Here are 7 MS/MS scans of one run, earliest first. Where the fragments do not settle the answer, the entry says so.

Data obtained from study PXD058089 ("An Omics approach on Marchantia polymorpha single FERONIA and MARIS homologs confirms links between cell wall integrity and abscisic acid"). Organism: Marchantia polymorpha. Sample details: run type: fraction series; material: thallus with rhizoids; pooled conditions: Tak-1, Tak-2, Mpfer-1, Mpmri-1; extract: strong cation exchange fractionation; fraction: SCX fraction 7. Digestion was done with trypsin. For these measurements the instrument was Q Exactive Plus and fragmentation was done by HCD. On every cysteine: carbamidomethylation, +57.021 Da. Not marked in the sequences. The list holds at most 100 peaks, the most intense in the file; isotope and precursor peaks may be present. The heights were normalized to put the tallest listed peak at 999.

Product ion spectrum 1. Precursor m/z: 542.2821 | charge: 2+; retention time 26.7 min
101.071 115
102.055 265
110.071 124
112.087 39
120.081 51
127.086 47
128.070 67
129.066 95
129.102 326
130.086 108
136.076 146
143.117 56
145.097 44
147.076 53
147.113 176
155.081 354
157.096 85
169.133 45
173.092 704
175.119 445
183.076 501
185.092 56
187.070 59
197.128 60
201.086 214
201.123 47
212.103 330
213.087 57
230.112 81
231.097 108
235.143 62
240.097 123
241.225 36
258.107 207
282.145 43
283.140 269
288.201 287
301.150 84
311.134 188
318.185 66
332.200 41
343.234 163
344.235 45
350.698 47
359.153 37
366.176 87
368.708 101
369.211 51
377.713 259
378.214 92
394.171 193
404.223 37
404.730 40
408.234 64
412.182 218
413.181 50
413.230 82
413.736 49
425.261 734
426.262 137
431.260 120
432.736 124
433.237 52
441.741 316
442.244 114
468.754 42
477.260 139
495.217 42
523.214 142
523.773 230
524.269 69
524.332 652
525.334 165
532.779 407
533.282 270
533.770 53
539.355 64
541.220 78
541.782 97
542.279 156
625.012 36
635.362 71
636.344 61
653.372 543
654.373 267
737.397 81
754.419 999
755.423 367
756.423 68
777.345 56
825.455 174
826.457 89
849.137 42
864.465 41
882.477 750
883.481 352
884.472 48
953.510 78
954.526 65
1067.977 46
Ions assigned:
m/z 175.119: y1
m/z 288.201: y2
m/z 425.261: y3
m/z 524.332: y4
m/z 653.372: y5
m/z 754.419: y6
m/z 377.713: y6++
m/z 825.455: y7
m/z 413.230: y7++
m/z 882.477: y8
m/z 441.741: y8++
m/z 953.510: y9
m/z 477.260: y9++
m/z 201.086: b2
m/z 258.107: b3
m/z 408.234: y3-NH3
m/z 635.362: y5-H2O
m/z 636.344: y5-NH3
m/z 318.185: y5-H2O++
m/z 737.397: y6-NH3
m/z 368.708: y6-H2O++
m/z 404.223: y7-H2O++
m/z 864.465: y8-H2O
m/z 432.736: y8-H2O++
m/z 183.076: b2-H2O
m/z 240.097: b3-H2O
m/z 311.134: b4-H2O
m/z 412.182: b5-H2O
m/z 777.345: b8-H2O
m/z 102.055: a1
m/z 173.092: a2
m/z 230.112: a3
m/z 532.779: precursor-H2O++
m/z 541.782: precursor++
m/z 101.071: internal-AG-CO
m/z 129.066: internal-AG
m/z 213.087: internal-TE-H2O
m/z 231.097: internal-TE
m/z 301.150: internal-AGAT
m/z 359.153: internal-GATE
m/z 366.176: internal-EVH
m/z 110.071: Imm-H
m/z 112.087: Imm-R-NH3
m/z 369.211: y6-H2O++ M+1
m/z 378.214: y6++ M+1
m/z 426.262: y3 M+1
m/z 433.237: y8-H2O++ M+1
m/z 442.244: y8++ M+1
m/z 525.334: y4 M+1
m/z 533.282: precursor-H2O++ M+1
m/z 542.279: precursor++ M+1
m/z 654.373: y5 M+1
m/z 755.423: y6 M+1
m/z 756.423: y6 M+2
m/z 826.457: y7 M+1
m/z 883.481: y8 M+1
Top hit: EAGATEVHLR selected as M+1 99%
Modified residues: none
Calculated monoisotopic mass: 1081.5516 Da
Measured neutral mass: 1082.550 Da (M+1 peak)

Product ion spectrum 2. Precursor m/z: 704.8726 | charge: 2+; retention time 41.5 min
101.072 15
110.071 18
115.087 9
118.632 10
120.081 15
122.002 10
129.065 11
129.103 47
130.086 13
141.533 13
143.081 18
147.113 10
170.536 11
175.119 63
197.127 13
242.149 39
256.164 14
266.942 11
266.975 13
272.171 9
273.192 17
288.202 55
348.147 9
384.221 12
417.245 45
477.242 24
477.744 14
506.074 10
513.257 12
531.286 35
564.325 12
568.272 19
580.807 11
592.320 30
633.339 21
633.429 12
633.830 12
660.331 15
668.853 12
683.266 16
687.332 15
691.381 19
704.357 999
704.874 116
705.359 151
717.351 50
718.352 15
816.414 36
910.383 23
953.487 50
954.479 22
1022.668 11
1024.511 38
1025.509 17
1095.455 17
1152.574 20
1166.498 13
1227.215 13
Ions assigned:
m/z 175.119: y1
m/z 288.202: y2
m/z 417.245: y3
m/z 531.286: y4
m/z 717.351: y6
m/z 816.414: y7
m/z 953.487: y8
m/z 477.242: y8++
m/z 1024.511: y9
m/z 1152.574: y10
m/z 633.339: y11++
m/z 668.853: y12++
m/z 143.081: b2
m/z 256.164: b3
m/z 384.221: b4
m/z 592.320: b6
m/z 691.381: b7
m/z 568.272: y10-NH3++
m/z 660.331: y12-NH3++
m/z 115.087: a2
m/z 564.325: a6
m/z 242.149: internal-LQ
m/z 101.072: Imm-Q
m/z 110.071: Imm-H
m/z 477.744: y8++ M+1
m/z 718.352: y6 M+1
m/z 1025.509: y9 M+1
Top hit: AALQAHVADNELR selected as M+1 99%
Modified residues: none
Calculated monoisotopic mass: 1406.7266 Da
Taxon: Marchantia polymorpha
Measured neutral mass: 1407.731 Da (M+1 peak)

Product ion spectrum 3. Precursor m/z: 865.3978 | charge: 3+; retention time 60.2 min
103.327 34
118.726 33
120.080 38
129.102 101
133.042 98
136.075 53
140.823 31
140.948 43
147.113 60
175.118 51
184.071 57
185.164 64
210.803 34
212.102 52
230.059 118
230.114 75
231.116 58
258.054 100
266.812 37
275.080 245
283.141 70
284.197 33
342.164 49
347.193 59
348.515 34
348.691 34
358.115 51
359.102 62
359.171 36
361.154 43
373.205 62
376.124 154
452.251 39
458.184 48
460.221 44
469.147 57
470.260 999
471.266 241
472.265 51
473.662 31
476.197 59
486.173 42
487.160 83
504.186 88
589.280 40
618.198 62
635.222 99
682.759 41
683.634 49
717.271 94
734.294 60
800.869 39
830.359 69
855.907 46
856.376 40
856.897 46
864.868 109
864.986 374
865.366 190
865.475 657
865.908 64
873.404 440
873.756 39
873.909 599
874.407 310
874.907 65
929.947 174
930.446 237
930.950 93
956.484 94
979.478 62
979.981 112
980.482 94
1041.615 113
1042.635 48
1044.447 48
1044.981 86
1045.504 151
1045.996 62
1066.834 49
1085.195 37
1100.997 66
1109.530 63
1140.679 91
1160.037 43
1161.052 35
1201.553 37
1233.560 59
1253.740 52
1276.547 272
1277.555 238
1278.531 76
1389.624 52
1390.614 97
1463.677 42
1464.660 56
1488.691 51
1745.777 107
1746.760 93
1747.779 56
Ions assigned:
m/z 147.113: y1
m/z 373.205: y3
m/z 470.260: y4
m/z 956.484: y9
m/z 1233.560: y11
m/z 1463.677: y13
m/z 873.909: y16++
m/z 930.446: y17++
m/z 979.981: y18++
m/z 1045.504: y19++
m/z 1109.530: y20++
m/z 1160.037: y21++
m/z 275.080: b2
m/z 376.124: b3
m/z 504.186: b4
m/z 635.222: b5
m/z 734.294: b6
m/z 129.102: y1-H2O
m/z 452.251: y4-H2O
m/z 1100.997: y20-NH3++
m/z 258.054: b2-NH3
m/z 358.115: b3-H2O
m/z 359.102: b3-NH3
m/z 486.173: b4-H2O
m/z 487.160: b4-NH3
m/z 618.198: b5-NH3
m/z 717.271: b6-NH3
m/z 830.359: b7-NH3
m/z 133.042: a1
m/z 212.102: internal-TQ-H2O
m/z 230.114: internal-TQ
m/z 231.116: internal-MV
m/z 361.154: internal-TQM
m/z 460.221: internal-TQMV
m/z 136.075: Imm-Y
m/z 471.266: y4 M+1
m/z 472.265: y4 M+2
m/z 874.407: y16++ M+1
m/z 874.907: y16++ M+2
m/z 930.950: y17++ M+1
m/z 980.482: y18++ M+1
m/z 1045.996: y19++ M+1
Top hit: CNTQMVIPN[Deamidated]ATENYGASRDPPEK selected as M+1 45%; or CNTQMVIPNATEN[Deamidated]YGASRDPPEK selected as M+1 30%; or CNTQMVIPNATENYGASRDPPEK selected as M+2 20%
The 1 Da shift has two readings: isotope or deamidation.
Taxon: Marchantia polymorpha
Measured neutral mass: 2593.172 Da (M+1 peak)

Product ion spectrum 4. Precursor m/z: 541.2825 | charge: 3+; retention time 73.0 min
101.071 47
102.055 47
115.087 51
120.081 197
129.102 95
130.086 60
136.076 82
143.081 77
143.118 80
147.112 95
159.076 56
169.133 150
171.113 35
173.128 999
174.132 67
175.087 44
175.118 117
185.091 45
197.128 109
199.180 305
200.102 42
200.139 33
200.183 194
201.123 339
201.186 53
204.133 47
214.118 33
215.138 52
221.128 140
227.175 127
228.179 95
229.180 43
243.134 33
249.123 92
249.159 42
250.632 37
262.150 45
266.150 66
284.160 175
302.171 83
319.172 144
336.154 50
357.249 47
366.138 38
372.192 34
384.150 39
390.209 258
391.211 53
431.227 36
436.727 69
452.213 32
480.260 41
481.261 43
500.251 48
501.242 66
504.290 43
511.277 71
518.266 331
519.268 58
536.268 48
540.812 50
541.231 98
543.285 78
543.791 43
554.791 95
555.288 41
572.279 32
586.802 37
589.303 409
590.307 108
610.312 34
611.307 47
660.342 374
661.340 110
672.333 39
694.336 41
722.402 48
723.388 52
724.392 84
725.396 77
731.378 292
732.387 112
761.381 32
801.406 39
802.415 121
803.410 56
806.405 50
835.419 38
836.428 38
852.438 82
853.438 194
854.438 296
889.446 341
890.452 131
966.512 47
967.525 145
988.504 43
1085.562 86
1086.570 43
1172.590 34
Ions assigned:
m/z 175.118: y1
m/z 262.150: y2
m/z 319.172: y3
m/z 390.209: y4
m/z 518.266: y5
m/z 589.303: y6
m/z 660.342: y7
m/z 731.378: y8
m/z 802.415: y9
m/z 889.446: y10
m/z 988.504: y11
m/z 1085.562: y12
m/z 543.285: y12++
m/z 1172.590: y13
m/z 586.802: y13++
m/z 201.123: b2
m/z 302.171: b3
m/z 536.268: b5
m/z 500.251: y5-H2O
m/z 501.242: y5-NH3
m/z 250.632: y5-H2O++
m/z 572.279: y6-NH3
m/z 284.160: b3-H2O
m/z 431.227: b4-H2O
m/z 801.406: b8-H2O
m/z 173.128: a2
m/z 115.087: internal-AA-CO
m/z 143.081: internal-AA
m/z 159.076: internal-SA
m/z 169.133: internal-PV-CO
m/z 185.091: internal-SP
m/z 197.128: internal-PV
m/z 200.102: internal-AQ
m/z 214.118: internal-AAA
m/z 215.138: internal-IT
m/z 221.128: internal-TF-CO
m/z 249.123: internal-TF
m/z 336.154: internal-TFS
m/z 101.071: Imm-Q
m/z 120.081: Imm-F
m/z 174.132: a2 M+1
m/z 391.211: y4 M+1
m/z 519.268: y5 M+1
m/z 543.791: y12++ M+1
m/z 590.307: y6 M+1
m/z 661.340: y7 M+1
m/z 732.387: y8 M+1
m/z 890.452: y10 M+1
m/z 1086.570: y12 M+1
Top hit: SITFSPVSAAAAQAGSR selected as M+1 99%
Modified residues: none
Calculated monoisotopic mass: 1619.8267 Da
Measured neutral mass: 1620.826 Da (M+1 peak)

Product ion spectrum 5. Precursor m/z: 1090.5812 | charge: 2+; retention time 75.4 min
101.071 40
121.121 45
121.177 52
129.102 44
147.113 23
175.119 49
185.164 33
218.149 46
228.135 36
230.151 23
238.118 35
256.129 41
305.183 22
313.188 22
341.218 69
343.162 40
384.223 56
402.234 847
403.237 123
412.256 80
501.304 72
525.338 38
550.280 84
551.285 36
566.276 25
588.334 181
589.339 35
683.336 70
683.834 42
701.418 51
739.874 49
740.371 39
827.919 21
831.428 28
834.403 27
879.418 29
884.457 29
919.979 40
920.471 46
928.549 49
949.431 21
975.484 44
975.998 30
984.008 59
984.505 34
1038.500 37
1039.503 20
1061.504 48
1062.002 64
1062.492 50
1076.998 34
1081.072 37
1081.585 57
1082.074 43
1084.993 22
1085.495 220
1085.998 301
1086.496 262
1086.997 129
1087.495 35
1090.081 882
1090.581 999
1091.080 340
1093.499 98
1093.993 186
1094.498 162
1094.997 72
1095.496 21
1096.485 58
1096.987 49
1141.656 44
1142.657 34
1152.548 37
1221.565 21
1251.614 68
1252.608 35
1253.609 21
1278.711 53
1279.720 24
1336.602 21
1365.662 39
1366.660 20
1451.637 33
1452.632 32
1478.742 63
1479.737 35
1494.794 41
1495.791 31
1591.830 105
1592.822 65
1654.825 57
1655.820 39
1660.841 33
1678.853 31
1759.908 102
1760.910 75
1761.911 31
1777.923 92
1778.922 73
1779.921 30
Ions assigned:
m/z 147.113: y1
m/z 218.149: y2
m/z 305.183: y3
m/z 402.234: y4
m/z 501.304: y5
m/z 588.334: y6
m/z 701.418: y7
m/z 928.549: y9
m/z 1141.656: y11
m/z 1278.711: y12
m/z 1494.794: y14
m/z 1654.825: y15
m/z 827.919: y15++
m/z 884.457: y16++
m/z 919.979: y17++
m/z 984.008: y18++
m/z 341.218: b3
m/z 412.256: b4
m/z 525.338: b5
m/z 1038.500: b9
m/z 1152.548: b10
m/z 1251.614: b11
m/z 1365.662: b12
m/z 683.336: b12++
m/z 1478.742: b13
m/z 739.874: b13++
m/z 1591.830: b14
m/z 1678.853: b15
m/z 1777.923: b16
m/z 129.102: y1-H2O
m/z 384.223: y4-H2O
m/z 975.484: y18-NH3++
m/z 1660.841: b15-H2O
m/z 831.428: b15-NH3++
m/z 1759.908: b16-H2O
m/z 185.164: a2
m/z 1081.072: precursor-H2O++
m/z 1090.081: precursor++
m/z 228.135: internal-VQ
m/z 238.118: internal-PSA-H2O
m/z 256.129: internal-PSA
m/z 313.188: internal-QAL
m/z 101.071: Imm-Q
m/z 403.237: y4 M+1
m/z 589.339: y6 M+1
m/z 683.834: b12++ M+1
m/z 740.371: b13++ M+1
m/z 984.505: y18++ M+1
m/z 1039.503: b9 M+1
m/z 1090.581: precursor++ M+1
m/z 1091.080: precursor++ M+2
m/z 1142.657: y11 M+1
m/z 1252.608: b11 M+1
m/z 1253.609: b11 M+2
m/z 1279.720: y12 M+1
m/z 1366.660: b12 M+1
m/z 1479.737: b13 M+1
m/z 1495.791: y14 M+1
m/z 1592.822: b14 M+1
m/z 1655.820: y15 M+1
m/z 1760.910: b16-H2O M+1
m/z 1761.911: b16-H2O M+2
m/z 1778.922: b16 M+1
m/z 1779.921: b16 M+2
Top hit: LVQALCSEHNVNLISVPSAK selected as M+1 99%
Modified residues: only the fixed ones
Calculated monoisotopic mass: 2178.1467 Da
Taxon: Marchantia polymorpha
Measured neutral mass: 2179.148 Da (M+1 peak)

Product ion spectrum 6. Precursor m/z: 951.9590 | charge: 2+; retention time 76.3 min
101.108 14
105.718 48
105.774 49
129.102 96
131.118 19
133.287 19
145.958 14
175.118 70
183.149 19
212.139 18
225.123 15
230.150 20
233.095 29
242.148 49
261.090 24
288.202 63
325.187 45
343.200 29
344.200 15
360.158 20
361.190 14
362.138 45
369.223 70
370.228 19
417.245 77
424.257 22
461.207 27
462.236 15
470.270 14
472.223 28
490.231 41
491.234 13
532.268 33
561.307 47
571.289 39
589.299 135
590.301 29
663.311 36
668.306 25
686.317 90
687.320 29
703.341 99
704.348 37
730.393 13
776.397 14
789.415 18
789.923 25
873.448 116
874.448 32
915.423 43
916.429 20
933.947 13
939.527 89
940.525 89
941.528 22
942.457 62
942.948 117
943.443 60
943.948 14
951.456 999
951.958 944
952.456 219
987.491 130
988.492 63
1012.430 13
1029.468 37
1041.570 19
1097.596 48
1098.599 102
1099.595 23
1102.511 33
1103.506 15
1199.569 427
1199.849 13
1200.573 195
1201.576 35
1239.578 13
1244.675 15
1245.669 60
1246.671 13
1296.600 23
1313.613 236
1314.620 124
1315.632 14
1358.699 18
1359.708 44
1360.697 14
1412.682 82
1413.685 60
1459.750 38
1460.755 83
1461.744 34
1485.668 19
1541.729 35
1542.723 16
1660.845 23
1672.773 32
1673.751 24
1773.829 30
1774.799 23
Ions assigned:
m/z 175.118: y1
m/z 288.202: y2
m/z 417.245: y3
m/z 532.268: y4
m/z 663.311: y5
m/z 776.397: y6
m/z 873.448: y7
m/z 987.491: y8
m/z 1102.511: y9
m/z 1199.569: y10
m/z 1313.613: y11
m/z 1412.682: y12
m/z 1541.729: y13
m/z 1672.773: y14
m/z 1773.829: y15
m/z 230.150: b2
m/z 361.190: b3
m/z 490.231: b4
m/z 589.299: b5
m/z 703.341: b6
m/z 915.423: b8
m/z 1029.468: b9
m/z 1485.668: b13
m/z 1296.600: y11-NH3
m/z 212.139: b2-H2O
m/z 472.223: b4-H2O
m/z 571.289: b5-H2O
m/z 686.317: b6-NH3
m/z 1012.430: b9-NH3
m/z 101.108: a1
m/z 462.236: a4
m/z 561.307: a5
m/z 942.457: precursor-H2O++
m/z 942.948: precursor-NH3++
m/z 951.456: precursor++
m/z 233.095: internal-TM
m/z 261.090: internal-ME
m/z 325.187: internal-NPI
m/z 360.158: internal-MEV
m/z 362.138: internal-TME
m/z 461.207: internal-TMEV
m/z 668.306: internal-PDNPIM
m/z 491.234: b4 M+1
m/z 590.301: b5 M+1
m/z 687.320: b6-NH3 M+1
m/z 704.348: b6 M+1
m/z 874.448: y7 M+1
m/z 916.429: b8 M+1
m/z 943.443: precursor-NH3++ M+1
m/z 943.948: precursor-NH3++ M+2
m/z 951.958: precursor++ M+1
m/z 952.456: precursor++ M+2
m/z 988.492: y8 M+1
m/z 1103.506: y9 M+1
m/z 1200.573: y10 M+1
m/z 1201.576: y10 M+2
m/z 1314.620: y11 M+1
m/z 1315.632: y11 M+2
m/z 1413.685: y12 M+1
m/z 1542.723: y13 M+1
Top hit: KTMEVNPDNPIMDELR selected as M+1 99%
Modified residues: none
Calculated monoisotopic mass: 1900.9023 Da
Taxon: Marchantia polymorpha
Measured neutral mass: 1901.903 Da (M+1 peak)

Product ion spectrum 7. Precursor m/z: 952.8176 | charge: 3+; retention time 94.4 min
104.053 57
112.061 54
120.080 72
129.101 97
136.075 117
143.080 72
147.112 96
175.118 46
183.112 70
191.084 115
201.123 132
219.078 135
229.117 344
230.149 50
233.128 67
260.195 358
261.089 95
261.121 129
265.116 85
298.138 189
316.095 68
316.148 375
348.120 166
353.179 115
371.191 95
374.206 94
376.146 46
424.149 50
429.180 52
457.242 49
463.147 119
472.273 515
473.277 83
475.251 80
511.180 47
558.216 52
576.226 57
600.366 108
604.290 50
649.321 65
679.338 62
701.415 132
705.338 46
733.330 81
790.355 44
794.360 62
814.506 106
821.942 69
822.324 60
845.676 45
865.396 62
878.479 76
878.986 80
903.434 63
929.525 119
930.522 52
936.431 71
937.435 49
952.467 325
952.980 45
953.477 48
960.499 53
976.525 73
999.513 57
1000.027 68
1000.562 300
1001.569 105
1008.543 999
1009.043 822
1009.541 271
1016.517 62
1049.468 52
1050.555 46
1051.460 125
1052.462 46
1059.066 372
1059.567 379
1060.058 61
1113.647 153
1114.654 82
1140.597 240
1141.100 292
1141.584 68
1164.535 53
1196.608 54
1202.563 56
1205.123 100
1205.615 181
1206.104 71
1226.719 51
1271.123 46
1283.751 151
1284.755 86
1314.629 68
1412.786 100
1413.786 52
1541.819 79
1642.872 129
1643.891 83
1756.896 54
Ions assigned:
m/z 147.112: y1
m/z 260.195: y2
m/z 472.273: y4
m/z 600.366: y5
m/z 701.415: y6
m/z 814.506: y7
m/z 929.525: y8
m/z 1000.562: y9
m/z 1113.647: y10
m/z 1226.719: y11
m/z 1283.751: y12
m/z 1412.786: y13
m/z 1541.819: y14
m/z 1642.872: y15
m/z 821.942: y15++
m/z 878.479: y16++
m/z 1008.543: y18++
m/z 1059.066: y19++
m/z 1140.597: y20++
m/z 1205.123: y21++
m/z 229.117: b2
m/z 316.148: b3
m/z 576.226: b5
m/z 129.101: y1-H2O
m/z 1000.027: y18-NH3++
m/z 1050.555: y19-NH3++
m/z 298.138: b3-H2O
m/z 429.180: b4-H2O
m/z 558.216: b5-H2O
m/z 822.324: b7-H2O
m/z 201.123: a2
m/z 191.084: internal-SM-CO
m/z 219.078: internal-SM
m/z 230.149: internal-TK
m/z 233.128: internal-PY-CO
m/z 261.089: internal-ME
m/z 261.121: internal-PY
m/z 265.116: internal-YT
m/z 348.120: internal-SME
m/z 374.206: internal-PYL
m/z 424.149: internal-MEY
m/z 463.147: internal-DSME
m/z 475.251: internal-TPYL
m/z 511.180: internal-SMEY
m/z 604.290: internal-PYLTE
m/z 733.330: internal-PYLTEE
m/z 104.053: Imm-M
m/z 136.075: Imm-Y
m/z 473.277: y4 M+1
m/z 878.986: y16++ M+1
m/z 930.522: y8 M+1
m/z 1001.569: y9 M+1
m/z 1009.043: y18++ M+1
m/z 1009.541: y18++ M+2
m/z 1059.567: y19++ M+1
m/z 1114.654: y10 M+1
m/z 1141.100: y20++ M+1
m/z 1205.615: y21++ M+1
m/z 1284.755: y12 M+1
m/z 1413.786: y13 M+1
Top hit: LDSMEYTPYLTEEGLIADITKPDIK selected as M+1 99%
Modified residues: none
Calculated monoisotopic mass: 2854.4198 Da
Measured neutral mass: 2855.431 Da (M+1 peak)